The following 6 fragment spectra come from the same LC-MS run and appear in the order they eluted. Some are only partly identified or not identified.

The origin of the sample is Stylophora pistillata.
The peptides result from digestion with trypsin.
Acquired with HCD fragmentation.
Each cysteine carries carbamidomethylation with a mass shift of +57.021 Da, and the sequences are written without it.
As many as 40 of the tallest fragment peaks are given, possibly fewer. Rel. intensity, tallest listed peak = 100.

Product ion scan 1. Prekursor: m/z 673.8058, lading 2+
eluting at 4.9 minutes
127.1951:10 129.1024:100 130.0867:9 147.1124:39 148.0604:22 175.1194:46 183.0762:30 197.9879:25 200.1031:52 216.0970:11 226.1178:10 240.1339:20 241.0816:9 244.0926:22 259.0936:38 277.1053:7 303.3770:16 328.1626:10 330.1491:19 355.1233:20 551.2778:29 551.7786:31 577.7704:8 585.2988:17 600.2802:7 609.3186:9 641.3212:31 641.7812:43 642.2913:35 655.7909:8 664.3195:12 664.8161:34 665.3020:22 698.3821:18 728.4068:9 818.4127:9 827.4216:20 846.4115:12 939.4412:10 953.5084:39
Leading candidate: unidentified

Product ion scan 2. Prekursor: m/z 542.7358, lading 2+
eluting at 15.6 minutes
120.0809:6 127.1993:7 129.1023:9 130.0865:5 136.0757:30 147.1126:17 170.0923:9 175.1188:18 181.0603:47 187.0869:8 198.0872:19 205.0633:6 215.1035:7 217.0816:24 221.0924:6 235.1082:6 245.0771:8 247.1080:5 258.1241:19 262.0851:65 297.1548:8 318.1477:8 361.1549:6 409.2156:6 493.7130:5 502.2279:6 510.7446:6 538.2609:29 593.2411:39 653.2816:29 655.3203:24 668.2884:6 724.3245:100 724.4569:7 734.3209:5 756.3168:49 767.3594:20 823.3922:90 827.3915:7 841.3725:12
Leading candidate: NM(ox)VADEFSR
Posterior probability: 0.80
Matched peaks:
Imm-F 120.08
y1 175.12
b2-CH4SO 198.09
internal DE-CO 217.08
internal FS 235.11
internal DE 245.08
b2 262.09
b3-CH4SO 297.15
internal M(ox)VA 318.15
b3 361.15
y3 409.22
y4 538.26
y5 653.28
y6 724.32
y7 823.39

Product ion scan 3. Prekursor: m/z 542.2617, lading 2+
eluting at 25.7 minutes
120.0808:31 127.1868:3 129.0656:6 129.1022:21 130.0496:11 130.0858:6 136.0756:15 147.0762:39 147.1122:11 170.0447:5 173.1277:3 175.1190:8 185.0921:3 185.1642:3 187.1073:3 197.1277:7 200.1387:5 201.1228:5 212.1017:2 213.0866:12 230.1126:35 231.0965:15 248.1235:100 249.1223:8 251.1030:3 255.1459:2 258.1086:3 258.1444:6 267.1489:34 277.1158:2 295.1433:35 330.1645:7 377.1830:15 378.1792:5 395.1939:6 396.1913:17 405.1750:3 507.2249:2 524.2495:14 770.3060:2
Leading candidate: no reliable match

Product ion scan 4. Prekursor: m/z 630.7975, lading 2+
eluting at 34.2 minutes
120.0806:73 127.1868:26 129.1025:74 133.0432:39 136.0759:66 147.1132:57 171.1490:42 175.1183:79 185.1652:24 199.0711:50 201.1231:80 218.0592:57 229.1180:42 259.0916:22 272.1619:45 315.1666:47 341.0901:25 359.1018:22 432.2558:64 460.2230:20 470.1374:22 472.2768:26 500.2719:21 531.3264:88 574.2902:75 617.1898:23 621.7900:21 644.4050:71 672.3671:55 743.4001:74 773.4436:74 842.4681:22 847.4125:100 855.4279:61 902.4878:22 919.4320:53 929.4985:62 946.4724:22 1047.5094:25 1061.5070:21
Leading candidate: no peptide assigned

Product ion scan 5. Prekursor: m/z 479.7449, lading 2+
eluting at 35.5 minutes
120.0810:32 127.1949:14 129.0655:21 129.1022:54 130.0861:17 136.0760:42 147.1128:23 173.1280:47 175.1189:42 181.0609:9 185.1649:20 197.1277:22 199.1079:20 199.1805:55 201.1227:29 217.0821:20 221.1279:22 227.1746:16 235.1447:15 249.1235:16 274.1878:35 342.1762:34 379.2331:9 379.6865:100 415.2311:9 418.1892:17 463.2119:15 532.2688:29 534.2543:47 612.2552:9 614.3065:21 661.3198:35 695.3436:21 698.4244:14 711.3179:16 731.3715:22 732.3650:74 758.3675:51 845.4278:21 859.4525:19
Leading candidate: no confident match

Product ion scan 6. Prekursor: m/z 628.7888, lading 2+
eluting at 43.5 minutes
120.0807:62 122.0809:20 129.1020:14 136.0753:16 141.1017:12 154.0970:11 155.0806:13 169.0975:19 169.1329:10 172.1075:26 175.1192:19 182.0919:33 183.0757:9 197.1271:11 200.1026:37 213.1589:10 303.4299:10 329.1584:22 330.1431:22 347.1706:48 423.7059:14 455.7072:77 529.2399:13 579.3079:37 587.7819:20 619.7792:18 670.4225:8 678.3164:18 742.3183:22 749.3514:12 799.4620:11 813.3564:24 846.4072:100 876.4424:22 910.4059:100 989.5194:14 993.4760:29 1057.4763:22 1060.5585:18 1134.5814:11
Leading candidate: unassigned